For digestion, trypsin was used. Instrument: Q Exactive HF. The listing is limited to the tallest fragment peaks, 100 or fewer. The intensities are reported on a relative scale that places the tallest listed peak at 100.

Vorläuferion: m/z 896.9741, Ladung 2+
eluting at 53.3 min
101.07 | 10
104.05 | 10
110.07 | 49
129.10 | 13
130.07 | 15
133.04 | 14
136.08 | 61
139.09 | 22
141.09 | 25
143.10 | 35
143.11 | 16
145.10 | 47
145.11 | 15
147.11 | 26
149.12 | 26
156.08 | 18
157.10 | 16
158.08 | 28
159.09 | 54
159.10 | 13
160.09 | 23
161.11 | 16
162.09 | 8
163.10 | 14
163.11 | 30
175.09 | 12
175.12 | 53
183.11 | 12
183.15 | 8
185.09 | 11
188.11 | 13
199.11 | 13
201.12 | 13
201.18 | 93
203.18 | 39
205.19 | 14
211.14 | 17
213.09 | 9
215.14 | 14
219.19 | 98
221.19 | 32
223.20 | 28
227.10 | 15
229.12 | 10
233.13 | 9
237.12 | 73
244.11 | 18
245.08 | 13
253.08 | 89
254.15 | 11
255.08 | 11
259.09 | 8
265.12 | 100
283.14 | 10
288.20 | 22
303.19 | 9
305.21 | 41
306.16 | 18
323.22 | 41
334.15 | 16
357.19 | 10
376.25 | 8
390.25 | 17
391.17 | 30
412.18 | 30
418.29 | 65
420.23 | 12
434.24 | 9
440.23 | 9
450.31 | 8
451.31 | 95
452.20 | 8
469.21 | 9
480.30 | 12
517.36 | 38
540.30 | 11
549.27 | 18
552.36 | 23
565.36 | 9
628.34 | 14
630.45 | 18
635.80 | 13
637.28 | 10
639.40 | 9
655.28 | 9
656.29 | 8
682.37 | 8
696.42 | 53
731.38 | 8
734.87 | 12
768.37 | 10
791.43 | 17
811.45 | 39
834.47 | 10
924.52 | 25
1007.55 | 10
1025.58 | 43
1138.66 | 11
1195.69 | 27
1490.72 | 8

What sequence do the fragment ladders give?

The 2+ precursor ion, m/z 896.9741, has neutral mass 1791.934 Da.

y series, reading in from the C-terminus, initial value water plus a proton (19.018):
y1 451.31: +432.29 = K(+304.21)
y2 552.36: +101.05 = T
y3 639.40: +87.04 = S
y4 696.42: +57.02 = G
y5 811.45: +115.03 = D
y6 924.52: +113.07 = L/I
y7 1025.58: +101.06 = T
y8 1138.66: +113.08 = L/I
y9 1195.69: +57.03 = G
From the final y ion to the full peptide (MH+): 597.25 = a gap that this step does not resolve

b ladder, starting at 1.007 for a proton, read from the N-terminus:
b2 265.12: +264.11 = maybe T + Y; order not shown
b3 412.18: +147.06 = F
b5 655.28: +243.10 = maybe D + Q, or E + N, or G + W; order not shown
b6 768.37: +113.09 = L/I

The complement of y 1195.69 lies 186.08 from b 412.18: W

The steps fix [264.11 Da]FWGLTLDGSTK[iTRAQ8plex], where a mass stands for residues that they leave open. L is written for L/I.

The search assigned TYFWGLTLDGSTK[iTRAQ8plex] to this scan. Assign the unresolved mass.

- TY: calculated 264.111, observed 264.11
Calculated mass 1791.935 Da; observed 1791.934 Da.

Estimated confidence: 99%
Interpreted peaks:
y1	451.31
y2	552.36
y3	639.40
y4	696.42
y5	811.45
y6	924.52
y7	1025.58
y8	1138.66
y9	1195.69
b2	265.12
b3	412.18
b5	655.28
b6	768.37
y7-H2O	1007.55
b5-H2O	637.28
a2	237.12
int WGL	357.19
int FWG	391.17
immonium Y	136.08
immonium W	159.09